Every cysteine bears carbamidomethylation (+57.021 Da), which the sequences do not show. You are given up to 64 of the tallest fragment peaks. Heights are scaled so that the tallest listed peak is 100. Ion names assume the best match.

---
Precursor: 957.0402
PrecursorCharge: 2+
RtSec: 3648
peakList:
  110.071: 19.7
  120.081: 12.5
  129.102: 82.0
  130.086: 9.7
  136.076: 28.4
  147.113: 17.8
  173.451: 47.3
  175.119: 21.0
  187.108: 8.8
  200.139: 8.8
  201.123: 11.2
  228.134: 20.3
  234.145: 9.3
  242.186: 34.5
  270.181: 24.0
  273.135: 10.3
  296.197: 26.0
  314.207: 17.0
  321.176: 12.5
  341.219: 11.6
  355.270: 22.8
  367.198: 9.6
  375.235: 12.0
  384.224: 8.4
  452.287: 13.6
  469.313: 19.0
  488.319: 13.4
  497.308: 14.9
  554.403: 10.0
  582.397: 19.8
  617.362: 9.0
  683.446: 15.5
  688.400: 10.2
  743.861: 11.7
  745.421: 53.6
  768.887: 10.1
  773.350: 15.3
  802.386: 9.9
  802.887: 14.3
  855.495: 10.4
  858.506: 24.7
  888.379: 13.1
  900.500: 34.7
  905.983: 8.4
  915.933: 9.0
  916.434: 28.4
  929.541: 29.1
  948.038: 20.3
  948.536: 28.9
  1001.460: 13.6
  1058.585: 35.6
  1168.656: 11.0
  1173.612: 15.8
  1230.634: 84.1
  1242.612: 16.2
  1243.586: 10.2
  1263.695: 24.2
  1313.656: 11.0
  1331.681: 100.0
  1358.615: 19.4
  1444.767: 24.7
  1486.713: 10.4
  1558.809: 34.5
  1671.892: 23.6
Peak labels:
- 1331.681: y13
- 1230.634: y12
- 745.421: y7
- 1058.585: y10
- 900.500: y17^2+
- 242.186: b2
- 1558.809: y15
- 929.541: y9
- 948.536: p-18^2+ isotope
- 858.506: y8
- 1444.767: y14
- 1671.892: y16
- 355.270: b3
- 175.119: y1
- 228.134: internal LN
- 948.038: p-18^2+
- 582.397: b5
- 469.313: b4
- 1173.612: y11
- 683.446: b6
- 452.287: b4-17
- 488.319: y4
- 375.235: y3
- 341.219: internal LNL
- 1168.656: b11
- 855.495: b8
- 688.400: y6
- 554.403: a5
- 617.362: y5
- 200.139: internal LN-28
Likeliest peptide: IKLNLTGDEAIGAEIVTR
Match confidence: 99%
Precursor error: +1.5 ppm
Intensity explained: 57%
Bond coverage: 16 of 17
From protein: Chaperonin GroEL (groL, A0AA86AMM9)
Protein's organism: Sulfurospirillum multivorans
Likely interfering peptide: LSLLKDEIIDGTYMSSK [z=2] - y1 147.113, b2 201.123, y2 234.145, b3 314.207, y3 321.176, y7 773.350, y8 888.379, y9 1001.460, y11 1243.586, y12 1358.615, y13 1486.713

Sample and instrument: The study's record names Sulfurospirillum multivorans and Sulfurospirillum cavolei NBRC 109482. Proteomics of Sulfurospirillum multivorans and Sulfurospirillum cavolei to study fermentative hydrogen production. Cells were grown on pyruvate alone (fermentation) or pyruvate with fumarate as electron acceptor (respiration), and their proteomes were compared to identify the hydrogenase and enzymes involved in fermentation. The sample: material: cells; extract: crude extract, short SDS gel cleanup. Digestion of the proteins employed trypsin. Data were collected with HCD fragmentation on Orbitrap Fusion.